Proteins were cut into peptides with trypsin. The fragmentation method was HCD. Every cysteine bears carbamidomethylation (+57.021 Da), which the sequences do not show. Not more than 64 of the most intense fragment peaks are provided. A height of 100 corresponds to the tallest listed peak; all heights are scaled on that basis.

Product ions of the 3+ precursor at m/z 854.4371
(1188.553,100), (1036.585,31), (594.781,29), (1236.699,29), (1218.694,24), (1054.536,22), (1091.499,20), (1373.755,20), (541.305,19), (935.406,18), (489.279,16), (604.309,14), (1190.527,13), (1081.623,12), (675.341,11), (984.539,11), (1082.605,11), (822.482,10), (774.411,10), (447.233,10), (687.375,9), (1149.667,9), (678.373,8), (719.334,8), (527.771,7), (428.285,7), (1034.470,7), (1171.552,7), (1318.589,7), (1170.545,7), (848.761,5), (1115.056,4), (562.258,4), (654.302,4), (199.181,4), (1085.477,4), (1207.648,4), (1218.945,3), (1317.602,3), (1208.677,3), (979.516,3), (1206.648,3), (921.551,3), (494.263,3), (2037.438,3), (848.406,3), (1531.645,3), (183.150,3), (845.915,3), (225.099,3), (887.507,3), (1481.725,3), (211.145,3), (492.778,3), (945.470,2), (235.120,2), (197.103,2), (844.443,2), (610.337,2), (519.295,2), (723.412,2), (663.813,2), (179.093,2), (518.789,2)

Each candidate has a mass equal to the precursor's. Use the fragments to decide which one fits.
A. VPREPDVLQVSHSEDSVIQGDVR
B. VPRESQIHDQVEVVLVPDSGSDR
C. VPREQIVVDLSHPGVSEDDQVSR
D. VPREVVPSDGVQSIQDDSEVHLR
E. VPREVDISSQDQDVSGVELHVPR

Option C: VPREQIVVDLSHPGVSEDDQVSR.

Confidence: secure, 99%
Peak labels:
m/z 197.103: internal SH-CO
m/z 225.099: internal SH
m/z 235.120: internal HP
m/z 489.279: y4
m/z 518.789: b9 2+
m/z 519.295: b9 2+ M+1
m/z 594.781: y11 2+
m/z 604.309: y5
m/z 610.337: b5
m/z 654.302: y12-H2O 2+
m/z 678.373: b12-H2O 2+
m/z 687.375: b12 2+
m/z 719.334: y6
m/z 723.412: b6
m/z 822.482: b7
m/z 848.761: precursor-NH3 3+
m/z 921.551: b8
m/z 935.406: y8
m/z 979.516: b18 2+
m/z 1034.470: y9
m/z 1036.585: b9
m/z 1091.499: y10
m/z 1149.667: b10
m/z 1170.545: y11-H2O
m/z 1171.552: y11-H2O M+1
m/z 1188.553: y11
m/z 1218.694: b11-H2O
m/z 1236.699: b11
m/z 1373.755: b12